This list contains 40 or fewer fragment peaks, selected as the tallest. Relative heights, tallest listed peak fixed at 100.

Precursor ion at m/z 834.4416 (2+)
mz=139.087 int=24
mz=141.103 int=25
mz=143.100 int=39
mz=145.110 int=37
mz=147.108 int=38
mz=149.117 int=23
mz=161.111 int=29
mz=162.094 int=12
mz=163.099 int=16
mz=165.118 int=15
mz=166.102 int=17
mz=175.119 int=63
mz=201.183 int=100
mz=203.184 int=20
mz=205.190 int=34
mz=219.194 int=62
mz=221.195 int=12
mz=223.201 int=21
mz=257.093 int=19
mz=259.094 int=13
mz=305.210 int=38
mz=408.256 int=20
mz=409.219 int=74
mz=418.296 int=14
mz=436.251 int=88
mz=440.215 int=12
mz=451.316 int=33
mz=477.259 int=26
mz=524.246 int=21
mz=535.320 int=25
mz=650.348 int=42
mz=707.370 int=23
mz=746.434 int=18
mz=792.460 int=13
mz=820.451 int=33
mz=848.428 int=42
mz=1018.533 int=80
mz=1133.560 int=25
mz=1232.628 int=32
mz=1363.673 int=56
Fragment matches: 175.119 = y1, 305.210 = whole tag, 408.256 = a1, 409.219 = y3, 436.251 = b1, 440.215 = int PIND, 524.246 = y4, 535.320 = b2, 650.348 = b3, 707.370 = b4, 792.460 = a5, 820.451 = b5, 848.428 = y7, 1018.533 = y9, 1133.560 = y10, 1232.628 = y11
Best candidate: [+304.2054]-MVDGLPINDFSR
Confidence in the match: firm
Modified residues: an iTRAQ 8-plex tag on the N-terminus; Molecular formula: C66[13C]7H118N19[15N]O22S; Share of listed intensity explained: 47%; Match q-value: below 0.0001; Neutral mass: 1666.869 Da; Stretches of unproven order: P6-N8, F10-S11

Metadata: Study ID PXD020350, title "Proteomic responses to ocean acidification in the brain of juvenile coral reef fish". Organism: Acanthochromis polyacanthus. Proteins were digested with trypsin. Note that the instrument was Q Exactive HF.